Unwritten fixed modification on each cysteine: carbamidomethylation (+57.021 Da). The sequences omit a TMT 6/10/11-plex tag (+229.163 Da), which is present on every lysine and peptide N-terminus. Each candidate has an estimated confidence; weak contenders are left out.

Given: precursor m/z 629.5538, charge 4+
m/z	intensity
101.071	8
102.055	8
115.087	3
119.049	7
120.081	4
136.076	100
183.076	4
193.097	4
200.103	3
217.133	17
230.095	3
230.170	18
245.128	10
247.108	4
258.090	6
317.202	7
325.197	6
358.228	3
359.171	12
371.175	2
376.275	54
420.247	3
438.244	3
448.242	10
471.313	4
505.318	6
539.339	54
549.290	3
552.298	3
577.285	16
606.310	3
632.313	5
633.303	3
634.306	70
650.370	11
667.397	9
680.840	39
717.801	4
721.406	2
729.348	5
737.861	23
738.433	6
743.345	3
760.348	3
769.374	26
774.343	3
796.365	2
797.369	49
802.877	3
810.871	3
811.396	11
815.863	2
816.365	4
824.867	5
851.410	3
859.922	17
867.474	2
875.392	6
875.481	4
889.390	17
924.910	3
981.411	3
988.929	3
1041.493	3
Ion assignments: 376.275: y1 +K, 539.339: y2 +Y, 667.397: y3 +Q, 738.433: y4 +A, 552.298: y7^2 +LTE(+21.98), 632.313: y8^2 +C, 680.840: y9^2 +P, 737.861: y10^2 +N, 811.396: y11^2 +F, 859.922: y12^2 +P, 317.202: b1 +S, 448.242: b2 +M, 577.285: b3 +E, 634.306: b4 +G, 797.369: b5 +Y, 1041.493: b7 +PF, 650.370: y3-17, 721.406: y4-17, 729.348: y10-17^2, 802.877: y11-17^2, 851.410: y12-17^2, 420.247: a2, 549.290: a3, 606.310: a4, 769.374: a5, 200.103: internal-AQ, 217.133: internal-PF-28, 230.095: internal-PC-28, 245.128: internal-PF, 258.090: internal-PC, 359.171: internal-PFN, 371.175: internal-PCL, 101.071: Imm-Q, 102.055: Imm-E, 120.081: Imm-F, 136.076: Imm-Y, 230.170: intact tag
Peptide candidates: {"SMEGYPFNPCLTEAQYK plus a sodium ion in place of a proton (+21.982 Da), site not determined": "very likely, 90%"}
Protein: Arginine kinase (Q9NH48) | Protein positions: 130-146

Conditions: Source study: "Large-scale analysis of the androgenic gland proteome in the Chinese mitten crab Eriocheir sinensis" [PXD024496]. The sample was prepared from Eriocheir sinensis. Sample details: material: androgenic gland. Protease for the digest: trypsin. MS instrument: Q Exactive HF | fragmentation: HCD.